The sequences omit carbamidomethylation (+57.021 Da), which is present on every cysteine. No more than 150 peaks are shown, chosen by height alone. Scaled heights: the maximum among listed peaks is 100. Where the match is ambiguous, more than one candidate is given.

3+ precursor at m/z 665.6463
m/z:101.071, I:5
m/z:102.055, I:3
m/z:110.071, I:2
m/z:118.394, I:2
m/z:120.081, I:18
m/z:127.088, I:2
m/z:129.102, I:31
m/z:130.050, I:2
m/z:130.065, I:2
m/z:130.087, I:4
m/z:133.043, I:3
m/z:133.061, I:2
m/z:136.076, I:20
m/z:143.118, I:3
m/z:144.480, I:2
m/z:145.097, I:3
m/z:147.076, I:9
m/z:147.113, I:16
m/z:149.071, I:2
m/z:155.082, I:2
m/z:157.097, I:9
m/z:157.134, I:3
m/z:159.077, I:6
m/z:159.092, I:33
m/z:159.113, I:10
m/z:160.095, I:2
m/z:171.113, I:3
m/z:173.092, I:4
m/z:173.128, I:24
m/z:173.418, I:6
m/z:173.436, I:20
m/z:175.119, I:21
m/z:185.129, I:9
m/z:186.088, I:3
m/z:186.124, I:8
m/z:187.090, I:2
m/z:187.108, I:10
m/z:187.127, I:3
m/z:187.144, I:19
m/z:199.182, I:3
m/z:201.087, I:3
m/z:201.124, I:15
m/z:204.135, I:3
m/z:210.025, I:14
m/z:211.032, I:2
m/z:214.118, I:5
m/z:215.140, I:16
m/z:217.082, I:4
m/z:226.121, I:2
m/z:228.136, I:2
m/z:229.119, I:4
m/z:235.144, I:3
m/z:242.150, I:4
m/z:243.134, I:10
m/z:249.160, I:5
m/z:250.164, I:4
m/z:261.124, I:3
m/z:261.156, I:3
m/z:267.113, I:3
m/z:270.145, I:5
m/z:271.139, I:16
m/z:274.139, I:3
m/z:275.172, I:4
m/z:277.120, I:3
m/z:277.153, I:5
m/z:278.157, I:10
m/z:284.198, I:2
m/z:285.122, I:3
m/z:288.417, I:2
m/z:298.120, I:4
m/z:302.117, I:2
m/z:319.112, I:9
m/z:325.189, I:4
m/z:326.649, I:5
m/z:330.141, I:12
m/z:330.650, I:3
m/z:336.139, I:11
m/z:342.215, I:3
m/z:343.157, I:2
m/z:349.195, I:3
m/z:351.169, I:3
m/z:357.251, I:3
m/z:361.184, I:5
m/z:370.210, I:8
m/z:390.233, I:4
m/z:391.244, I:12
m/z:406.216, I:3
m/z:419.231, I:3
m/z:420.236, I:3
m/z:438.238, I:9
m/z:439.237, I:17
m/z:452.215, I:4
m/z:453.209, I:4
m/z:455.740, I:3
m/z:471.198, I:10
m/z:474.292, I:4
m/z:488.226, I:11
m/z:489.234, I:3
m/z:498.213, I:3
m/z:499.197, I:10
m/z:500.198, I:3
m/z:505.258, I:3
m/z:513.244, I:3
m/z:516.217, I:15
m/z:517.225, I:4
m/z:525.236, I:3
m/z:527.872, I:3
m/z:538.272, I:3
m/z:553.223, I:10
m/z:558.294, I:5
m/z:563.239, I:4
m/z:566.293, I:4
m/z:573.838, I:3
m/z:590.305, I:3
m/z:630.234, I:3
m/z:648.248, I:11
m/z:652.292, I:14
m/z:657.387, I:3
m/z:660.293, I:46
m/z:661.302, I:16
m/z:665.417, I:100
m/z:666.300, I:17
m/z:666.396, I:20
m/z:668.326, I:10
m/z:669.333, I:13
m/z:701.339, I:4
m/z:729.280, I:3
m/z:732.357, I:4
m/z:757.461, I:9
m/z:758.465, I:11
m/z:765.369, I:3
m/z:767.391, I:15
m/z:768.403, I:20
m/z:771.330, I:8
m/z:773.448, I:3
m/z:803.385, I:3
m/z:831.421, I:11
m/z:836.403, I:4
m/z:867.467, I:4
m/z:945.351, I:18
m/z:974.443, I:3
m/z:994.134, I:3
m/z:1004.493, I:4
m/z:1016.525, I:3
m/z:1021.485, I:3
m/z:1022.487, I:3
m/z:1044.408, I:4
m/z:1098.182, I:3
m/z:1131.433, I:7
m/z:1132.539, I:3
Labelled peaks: y1 at 175.119, y3 at 361.184, y5 at 563.239, y6 at 660.293, y6 2+ at 330.650, y8 at 974.443, b5 at 553.223, b6 at 652.292, b6 2+ at 326.649, b7 at 765.369, b8 at 836.403, b10 at 1021.485, b12 2+ at 668.326, y7-NH3 at 771.330, a2 at 157.097, int. IAG at 242.150, int. AVI at 284.198, int. IAGQ at 370.210, Q immonium at 101.071, H immonium at 110.071, C(cam) immonium at 133.043, W immonium at 159.092, W immonium iso1 at 160.095, y6 iso1 at 661.302, b10 iso1 at 1022.487
Proposed peptides:
* PSCHAVIAGQWQPSDADR (high, 99%)
Molecular formula: C84H127N27O28S | Explained intensity: 20% | Order not fixed by the main ion series: P1-A5, G9-Q10, W11-Q12, S14-D15, A16-D17

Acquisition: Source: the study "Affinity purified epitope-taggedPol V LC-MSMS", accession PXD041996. In terms of species, the sample is from Arabidopsis thaliana. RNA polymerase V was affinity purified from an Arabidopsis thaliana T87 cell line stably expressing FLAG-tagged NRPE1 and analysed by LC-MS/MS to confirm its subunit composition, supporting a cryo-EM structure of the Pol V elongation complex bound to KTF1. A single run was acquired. The sample: strain: T87 cell line; material: cultured cells; genotype: stably expressing 3xFLAG-10xHis-NRPE1 and GFP; extract: anti-FLAG affinity purified Pol V complex; medium: JPL3 medium. Enzyme: trypsin. MS2 spectra: HCD, acquired on Q Exactive.